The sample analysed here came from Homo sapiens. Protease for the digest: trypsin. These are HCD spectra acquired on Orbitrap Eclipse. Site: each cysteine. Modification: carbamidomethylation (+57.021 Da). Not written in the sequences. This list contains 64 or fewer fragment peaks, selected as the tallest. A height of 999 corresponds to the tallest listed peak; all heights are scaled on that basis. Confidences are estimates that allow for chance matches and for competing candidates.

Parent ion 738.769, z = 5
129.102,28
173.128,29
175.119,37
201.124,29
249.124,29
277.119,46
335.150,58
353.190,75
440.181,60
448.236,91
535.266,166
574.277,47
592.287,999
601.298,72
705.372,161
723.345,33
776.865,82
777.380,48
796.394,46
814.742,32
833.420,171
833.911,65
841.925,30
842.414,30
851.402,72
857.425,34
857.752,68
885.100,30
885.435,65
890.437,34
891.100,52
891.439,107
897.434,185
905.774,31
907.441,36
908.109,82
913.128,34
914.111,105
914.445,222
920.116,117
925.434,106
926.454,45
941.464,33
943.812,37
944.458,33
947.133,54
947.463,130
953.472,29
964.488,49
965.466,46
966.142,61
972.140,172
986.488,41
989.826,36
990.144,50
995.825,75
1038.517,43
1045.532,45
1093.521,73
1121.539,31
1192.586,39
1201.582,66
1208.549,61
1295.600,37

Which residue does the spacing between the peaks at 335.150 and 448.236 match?
Gap 113.086: leucine or isoleucine (L/I), residue mass 113.084.

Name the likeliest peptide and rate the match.
SLQHQEQLEDSKELQPVVSHQETSVGALGSLCR
Posterior probability: 0.99

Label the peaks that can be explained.
592.287 y5; 897.434 b15++; 972.140 b26+++; 833.420 y8; 535.266 y4; 705.372 y6; 947.463 b8-NH3; 920.116 b24+++; 891.439 y17-H2O++; 448.236 y3; 776.865 b13++; 995.825 b27+++; 353.190 y6++; 1093.521 b9; 851.402 b7; 1201.582 y32+++; 1208.549 b10; 335.150 y2; 947.133 y26+++; 891.100 b23+++; 964.488 b8; 574.277 y5-H2O; 986.488 b17-H2O++; 1295.600 b11; 175.119 y1; 989.826 y27+++; 857.425 b22+++; 723.345 b6; 841.925 y16-H2O++; 842.414 y16-NH3++; 201.124 b2; 173.128 a2

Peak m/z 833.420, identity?
m/z 833.420 represents y8, namely the last 8 residues (GALGSLCR), charge 1+.

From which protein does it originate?
Protein PIMREG (PIMREG, Q9BSJ6), residues 16 to 48.

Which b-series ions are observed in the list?
b2, b6, b7, b8, b9, b10, b11, b13, b15, b22, b23, b24, b26 and b27.

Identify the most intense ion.
The peak at m/z 592.287 is y5: the last 5 residues (GSLCR), charge 1+.